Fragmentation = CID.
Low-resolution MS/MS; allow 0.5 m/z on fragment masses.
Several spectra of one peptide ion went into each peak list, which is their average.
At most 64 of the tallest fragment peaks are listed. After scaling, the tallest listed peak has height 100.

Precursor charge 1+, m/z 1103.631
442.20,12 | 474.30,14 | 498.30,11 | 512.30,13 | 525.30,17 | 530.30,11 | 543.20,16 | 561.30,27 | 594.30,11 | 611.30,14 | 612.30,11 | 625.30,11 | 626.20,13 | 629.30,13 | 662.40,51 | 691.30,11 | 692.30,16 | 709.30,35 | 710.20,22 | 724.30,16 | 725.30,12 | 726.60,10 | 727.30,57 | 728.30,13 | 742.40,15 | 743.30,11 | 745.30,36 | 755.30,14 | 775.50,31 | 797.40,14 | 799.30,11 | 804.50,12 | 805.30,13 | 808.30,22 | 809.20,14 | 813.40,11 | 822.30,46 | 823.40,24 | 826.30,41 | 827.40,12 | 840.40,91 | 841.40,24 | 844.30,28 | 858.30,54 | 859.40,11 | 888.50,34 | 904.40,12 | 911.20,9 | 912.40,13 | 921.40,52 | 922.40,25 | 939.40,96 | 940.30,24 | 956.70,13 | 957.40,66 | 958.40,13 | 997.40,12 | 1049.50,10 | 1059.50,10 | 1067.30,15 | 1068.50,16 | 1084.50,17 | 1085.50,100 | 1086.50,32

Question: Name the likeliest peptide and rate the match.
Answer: SQLLTSDLVK (confident, 99%)

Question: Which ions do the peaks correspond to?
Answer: p-H2O = 1085.50; b_9-H2O = 939.40; b_8-H2O = 840.40; b_9 = 957.40; b_7-H2O = 727.30; b_8 = 858.30; y_6 = 662.40; b_7 = 745.30; y_8 = 888.50; y_7 = 775.50; y_5 = 561.30; b_9-H2O+i = 940.30; b_8-H2O+i = 841.40; b_5-H2O = 525.30; b_5 or y_5-H2O = 543.20; y_4 = 474.30; b_7-H2O+i = 728.30; b_9+i = 958.40; b_4 = 442.20; b_8+i = 859.40

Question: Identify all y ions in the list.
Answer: y4, y5, y6, y7 and y8.